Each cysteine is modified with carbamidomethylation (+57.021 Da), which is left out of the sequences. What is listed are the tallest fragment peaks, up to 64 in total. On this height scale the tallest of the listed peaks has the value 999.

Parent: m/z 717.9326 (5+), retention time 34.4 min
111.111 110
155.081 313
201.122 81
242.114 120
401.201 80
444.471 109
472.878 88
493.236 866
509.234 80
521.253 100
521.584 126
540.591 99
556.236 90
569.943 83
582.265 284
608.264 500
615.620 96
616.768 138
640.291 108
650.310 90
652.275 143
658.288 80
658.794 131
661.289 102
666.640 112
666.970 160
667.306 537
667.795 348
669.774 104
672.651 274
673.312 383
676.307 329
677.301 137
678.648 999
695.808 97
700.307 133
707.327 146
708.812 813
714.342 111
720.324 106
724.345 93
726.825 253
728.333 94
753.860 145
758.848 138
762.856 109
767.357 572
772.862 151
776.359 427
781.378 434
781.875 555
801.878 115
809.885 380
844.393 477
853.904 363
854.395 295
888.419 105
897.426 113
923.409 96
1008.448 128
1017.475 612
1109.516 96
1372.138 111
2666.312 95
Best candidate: LSGSGTHSHGNQSTTVPGSSSGPLQNHQHVDSSSGR at M+1 - 90%
Modified residues: none
Calculated monoisotopic mass: 3583.6384 Da
Intensity explained: 62%
Source protein: AMMECR1-like protein (AMMECR1L, Q6DCA0)
Protein positions: 26-61
Measured neutral mass: 3584.627 Da (M+1 peak)
Residues whose order the peaks leave open: L1-S2, G3-Q12, S13-T14, P17-S21, P23-N26, H27-Q28, S32-R36
Peak assignments:
internal PG	155.081
b2	201.122
internal PGS	242.114
y5	493.236
b11-H2O++	509.234
y14+++	521.253
y14+++ isotope	521.584
b12++	582.265
y6	608.264
b13-H2O++	616.768
b14-H2O++	667.306
b14-NH3++	667.795
b14++	676.307
y20+++	678.648
y7	707.327
y13-NH3++	724.345
b15++	726.825
b16-H2O++	767.357
y14-NH3++	772.862
b16++	776.359
y14++	781.378
y14++ isotope	781.875
y15++	809.885
y8	844.393
y17-NH3++	888.419
y20++	1017.475
y10	1109.516

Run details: In terms of species, the sample is from Homo sapiens. Enzyme used for proteolysis: trypsin. The data were collected using HCD fragmentation.